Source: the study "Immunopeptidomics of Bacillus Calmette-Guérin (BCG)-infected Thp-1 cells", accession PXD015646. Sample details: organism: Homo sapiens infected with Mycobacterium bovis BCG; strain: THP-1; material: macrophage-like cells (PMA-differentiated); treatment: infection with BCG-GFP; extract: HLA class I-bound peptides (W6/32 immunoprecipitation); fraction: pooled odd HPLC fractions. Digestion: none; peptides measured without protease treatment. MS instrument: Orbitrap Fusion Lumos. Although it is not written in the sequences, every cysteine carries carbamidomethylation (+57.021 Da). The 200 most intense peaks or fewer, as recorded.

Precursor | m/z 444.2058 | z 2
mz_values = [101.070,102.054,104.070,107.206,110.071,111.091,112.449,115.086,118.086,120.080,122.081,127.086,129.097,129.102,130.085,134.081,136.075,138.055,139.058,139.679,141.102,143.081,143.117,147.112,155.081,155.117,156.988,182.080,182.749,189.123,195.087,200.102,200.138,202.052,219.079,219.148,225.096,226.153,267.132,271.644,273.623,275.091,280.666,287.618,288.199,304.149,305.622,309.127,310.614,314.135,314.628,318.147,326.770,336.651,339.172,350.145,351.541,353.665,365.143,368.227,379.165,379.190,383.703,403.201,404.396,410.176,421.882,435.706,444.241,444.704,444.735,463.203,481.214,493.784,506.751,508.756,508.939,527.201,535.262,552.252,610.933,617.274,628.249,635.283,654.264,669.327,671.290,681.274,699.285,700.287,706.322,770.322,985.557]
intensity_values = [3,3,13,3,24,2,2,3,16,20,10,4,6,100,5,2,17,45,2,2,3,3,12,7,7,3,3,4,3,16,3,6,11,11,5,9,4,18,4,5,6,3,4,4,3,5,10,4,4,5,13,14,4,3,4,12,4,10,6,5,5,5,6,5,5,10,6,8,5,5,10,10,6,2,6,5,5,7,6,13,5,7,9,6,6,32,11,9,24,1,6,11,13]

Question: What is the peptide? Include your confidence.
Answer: AM[+15.9949]NGHTAAV
Probability: 98%
Not ruled out: none found

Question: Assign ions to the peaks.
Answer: y7 669.327, Imm-H 110.071, b7 699.285, y2 189.123, y1 118.086, b6^2+ 314.628, b7^2+ 350.145, a7 671.290, b8 770.322, NGHT internal 410.176, b5-CH4SO 463.203, b6-H2O^2+ 305.622, b6 628.249, b7-H2O 681.274, b5 527.201, b2-CH4SO 155.081, b8-CH4SO 706.322, b7-CH4SO 635.283, b2 219.079, NGH internal 309.127, b7 isotope 700.287

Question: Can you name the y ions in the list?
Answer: y1, y2 and y7.

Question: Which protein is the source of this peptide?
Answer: Ankyrin repeat domain-containing protein 17 (ANKRD17, O75179, Homo sapiens), residues 1226 to 1234.